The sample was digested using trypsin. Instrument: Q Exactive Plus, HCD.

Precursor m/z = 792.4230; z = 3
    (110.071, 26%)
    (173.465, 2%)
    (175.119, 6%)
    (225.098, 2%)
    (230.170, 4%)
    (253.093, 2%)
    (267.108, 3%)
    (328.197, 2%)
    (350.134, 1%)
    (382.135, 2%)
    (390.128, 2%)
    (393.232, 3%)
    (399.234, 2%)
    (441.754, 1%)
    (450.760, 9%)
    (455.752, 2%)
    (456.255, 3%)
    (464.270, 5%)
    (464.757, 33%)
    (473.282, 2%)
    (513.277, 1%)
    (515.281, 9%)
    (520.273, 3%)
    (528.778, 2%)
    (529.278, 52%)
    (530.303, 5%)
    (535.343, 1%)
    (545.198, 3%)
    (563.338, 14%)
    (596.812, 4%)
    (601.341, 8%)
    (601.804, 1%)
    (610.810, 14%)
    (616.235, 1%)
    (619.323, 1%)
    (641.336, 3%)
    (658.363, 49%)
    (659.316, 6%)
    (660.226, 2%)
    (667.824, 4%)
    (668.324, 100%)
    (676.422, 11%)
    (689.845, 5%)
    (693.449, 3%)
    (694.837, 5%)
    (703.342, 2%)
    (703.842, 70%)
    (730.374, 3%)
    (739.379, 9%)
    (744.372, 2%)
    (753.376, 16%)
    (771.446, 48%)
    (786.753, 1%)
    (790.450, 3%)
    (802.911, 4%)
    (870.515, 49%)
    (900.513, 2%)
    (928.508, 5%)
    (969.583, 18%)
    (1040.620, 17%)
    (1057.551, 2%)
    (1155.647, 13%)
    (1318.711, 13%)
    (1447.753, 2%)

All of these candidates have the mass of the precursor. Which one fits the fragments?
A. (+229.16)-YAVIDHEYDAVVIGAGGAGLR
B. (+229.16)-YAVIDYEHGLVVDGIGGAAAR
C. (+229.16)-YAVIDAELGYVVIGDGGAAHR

(A)
Matching b and y ions: 25 for A, 7 for B and 5 for C.

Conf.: 0.99
Annotation:
mz,ion
175.119,y1
473.282,y5
530.303,y6
601.341,y7
658.363,y8
771.446,y9
870.515,y10
969.583,y11
1040.620,y12
1155.647,y13
1318.711,y14
1447.753,y15
393.232,b1
464.270,b2
563.338,b3
676.422,b4
928.508,b6
464.757,b6²⁺
1057.551,b7
529.278,b7²⁺
610.810,b8²⁺
668.324,b9²⁺
703.842,b10²⁺
753.376,b11²⁺
802.911,b12²⁺
328.197,y3-NH3
399.234,y4-NH3
456.255,y5-NH3
513.277,y6-NH3
641.336,y8-NH3
455.752,b6-H2O²⁺
520.273,b7-H2O²⁺
601.804,b8-H2O²⁺
659.316,b9-H2O²⁺
694.837,b10-H2O²⁺
744.372,b11-H2O²⁺
535.343,a3
900.513,a6
786.753,parent-NH3³⁺
225.098,internal-DH-CO
253.093,internal-DH
267.108,internal-HE
350.134,internal-YDA
382.135,internal-DHE
545.198,internal-DHEY
110.071,H immonium
230.170,cleaved tag